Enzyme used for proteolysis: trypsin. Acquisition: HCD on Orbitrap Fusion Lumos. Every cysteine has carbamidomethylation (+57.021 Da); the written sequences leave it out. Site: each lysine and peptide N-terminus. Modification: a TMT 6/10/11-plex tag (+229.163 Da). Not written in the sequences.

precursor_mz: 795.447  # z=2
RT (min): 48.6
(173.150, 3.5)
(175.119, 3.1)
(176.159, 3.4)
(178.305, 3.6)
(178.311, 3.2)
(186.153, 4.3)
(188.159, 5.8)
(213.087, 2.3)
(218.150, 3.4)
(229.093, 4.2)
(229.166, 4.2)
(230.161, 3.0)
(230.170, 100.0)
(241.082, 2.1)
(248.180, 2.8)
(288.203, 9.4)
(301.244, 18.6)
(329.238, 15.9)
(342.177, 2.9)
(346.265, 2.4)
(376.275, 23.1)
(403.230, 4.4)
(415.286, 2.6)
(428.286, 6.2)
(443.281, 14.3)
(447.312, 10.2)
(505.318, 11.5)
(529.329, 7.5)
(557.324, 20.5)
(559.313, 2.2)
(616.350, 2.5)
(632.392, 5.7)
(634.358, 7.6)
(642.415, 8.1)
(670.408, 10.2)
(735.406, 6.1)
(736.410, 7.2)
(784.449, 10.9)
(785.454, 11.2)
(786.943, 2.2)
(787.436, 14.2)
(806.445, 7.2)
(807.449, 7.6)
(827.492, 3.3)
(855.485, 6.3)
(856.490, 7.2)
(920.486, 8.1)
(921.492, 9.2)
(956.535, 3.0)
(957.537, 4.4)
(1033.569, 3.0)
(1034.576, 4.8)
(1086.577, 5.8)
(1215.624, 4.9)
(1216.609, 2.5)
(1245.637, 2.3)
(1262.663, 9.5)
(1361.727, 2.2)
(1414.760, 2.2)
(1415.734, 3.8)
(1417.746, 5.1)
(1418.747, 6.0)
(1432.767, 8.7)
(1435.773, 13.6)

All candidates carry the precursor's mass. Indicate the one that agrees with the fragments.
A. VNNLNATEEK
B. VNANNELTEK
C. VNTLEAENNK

A fits best.

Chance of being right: 99%
Interpreted peaks: 230.170 [tag ion] | 376.275 [y1] | 557.324 [b3] | 301.244 [a1] | 329.238 [b1] | 443.281 [b2] | 505.318 [y2] | 784.449 [b5] | 670.408 [b4] | 921.492 [y6 13C] | 642.415 [a4] | 920.486 [y6] | 634.358 [y3] | 529.329 [a3] | 806.445 [y5] | 855.485 [b6] | 735.406 [y4] | 827.492 [a6] | 1033.569 [y7] | 956.535 [b7] | 342.177 [internal NNL] | 415.286 [a2] | 616.350 [y3-H2O]